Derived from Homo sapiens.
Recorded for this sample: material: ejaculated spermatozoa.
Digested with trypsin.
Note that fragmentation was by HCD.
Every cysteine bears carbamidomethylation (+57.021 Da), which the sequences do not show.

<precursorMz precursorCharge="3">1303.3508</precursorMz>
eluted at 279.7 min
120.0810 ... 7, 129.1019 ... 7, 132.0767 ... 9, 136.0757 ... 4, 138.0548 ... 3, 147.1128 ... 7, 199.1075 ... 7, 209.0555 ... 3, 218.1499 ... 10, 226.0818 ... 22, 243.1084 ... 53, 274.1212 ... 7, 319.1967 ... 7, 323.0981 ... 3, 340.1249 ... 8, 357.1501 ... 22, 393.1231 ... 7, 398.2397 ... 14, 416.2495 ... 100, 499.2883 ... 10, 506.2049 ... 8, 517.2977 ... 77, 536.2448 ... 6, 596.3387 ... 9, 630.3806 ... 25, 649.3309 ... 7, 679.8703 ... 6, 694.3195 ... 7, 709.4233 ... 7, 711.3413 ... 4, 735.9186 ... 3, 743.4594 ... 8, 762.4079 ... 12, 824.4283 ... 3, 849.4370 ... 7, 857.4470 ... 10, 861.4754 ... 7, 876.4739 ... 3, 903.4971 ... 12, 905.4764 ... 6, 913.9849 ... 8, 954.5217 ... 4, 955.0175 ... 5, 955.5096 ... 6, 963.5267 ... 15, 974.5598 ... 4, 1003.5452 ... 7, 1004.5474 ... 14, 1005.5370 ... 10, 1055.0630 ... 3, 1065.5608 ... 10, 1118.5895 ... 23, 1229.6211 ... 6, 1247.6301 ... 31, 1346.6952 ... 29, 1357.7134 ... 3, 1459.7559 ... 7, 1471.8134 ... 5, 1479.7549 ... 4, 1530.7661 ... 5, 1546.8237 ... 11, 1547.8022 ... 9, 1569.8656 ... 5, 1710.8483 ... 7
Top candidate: NQNPGSLLQLPHTEALLVLCYSIVENTCIITPTAK - 99%
Modified residues: only the fixed ones | Molecular formula: C172H283N45O54S2 | Calculated mass: 3907.0223 Da | Precursor error: +2.1 ppm | Explained intensity: 79% | Backbone bonds with an ion: 21 of 34 | Protein match: Acrosin-binding protein (ACRBP, Q8NEB7) | Location: 310-344 | Organism: Homo sapiens
Annotated peaks: 129.1019: y1-H2O, 136.0757: imm(Y), 147.1128: y1, 199.1075: int TP, 218.1499: y2, 226.0818: b2-NH3, 243.1084: b2, 274.1212: int LC, 319.1967: y3, 340.1249: b3-NH3, 357.1501: b3, 398.2397: y4-H2O, 416.2495: y4, 499.2883: y5-H2O, 517.2977: y5, 536.2448: int PHTEA, 596.3387: int PGSLLQ, 630.3806: y6, 649.3309: int PHTEAL, 694.3195: b7-NH3, 711.3413: b7, 743.4594: y7, 824.4283: b8, 857.4470: b16²⁺, 903.4971: y8, 905.4764: b17-NH3²⁺, 913.9849: b17²⁺, 954.5217: b18-H2O²⁺, 955.0175: b18-NH3²⁺, 963.5267: b18²⁺, 1004.5474: y9, 1065.5608: b10, 1118.5895: y10, 1229.6211: y11-H2O, 1247.6301: y11, 1346.6952: y12, 1546.8237: y14